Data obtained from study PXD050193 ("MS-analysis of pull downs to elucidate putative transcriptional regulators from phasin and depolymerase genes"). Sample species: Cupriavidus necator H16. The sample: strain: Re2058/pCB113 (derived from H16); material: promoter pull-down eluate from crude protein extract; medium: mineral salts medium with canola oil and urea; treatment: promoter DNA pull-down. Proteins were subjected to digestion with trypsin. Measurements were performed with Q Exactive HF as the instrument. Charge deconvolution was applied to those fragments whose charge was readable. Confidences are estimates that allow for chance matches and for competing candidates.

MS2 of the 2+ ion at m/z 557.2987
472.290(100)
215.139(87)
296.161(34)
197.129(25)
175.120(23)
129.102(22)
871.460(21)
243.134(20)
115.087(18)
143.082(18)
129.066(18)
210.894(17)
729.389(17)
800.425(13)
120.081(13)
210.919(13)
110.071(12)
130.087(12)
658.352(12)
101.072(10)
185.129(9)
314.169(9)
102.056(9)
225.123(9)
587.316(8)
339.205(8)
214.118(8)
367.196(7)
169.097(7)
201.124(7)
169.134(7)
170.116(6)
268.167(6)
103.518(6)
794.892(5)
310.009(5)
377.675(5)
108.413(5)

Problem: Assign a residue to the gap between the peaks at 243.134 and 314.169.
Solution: Gap: 71.035 | Match: alanine (A) | Residue mass: 71.037

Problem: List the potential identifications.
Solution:
1) EIAAAADPVTR | near certain, 99%

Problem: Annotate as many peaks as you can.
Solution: 102.056 [a1], 115.087 [AA-CO internal], 143.082 [AA internal], 169.134 [PV-CO internal], 175.120 [y1], 185.129 [IA internal], 197.129 [PV internal], 201.124 [VT internal], 214.118 [AAA internal], 215.139 [a2], 225.123 [b2-H2O], 243.134 [b2], 296.161 [b3-H2O], 314.169 [b3], 367.196 [b4-H2O], 472.290 [y4], 587.316 [y5], 658.352 [y6], 729.389 [y7], 800.425 [y8], 871.460 [y9]

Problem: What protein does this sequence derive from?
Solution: Efflux RND transporter periplasmic adaptor subunit (E6A55_07405, A0AAE5ZDU3), residues 247 to 257 (not unique: other genes encoding it, 1).

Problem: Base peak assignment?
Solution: It is y4 at m/z 472.290: the last 4 residues (PVTR), charge 1+.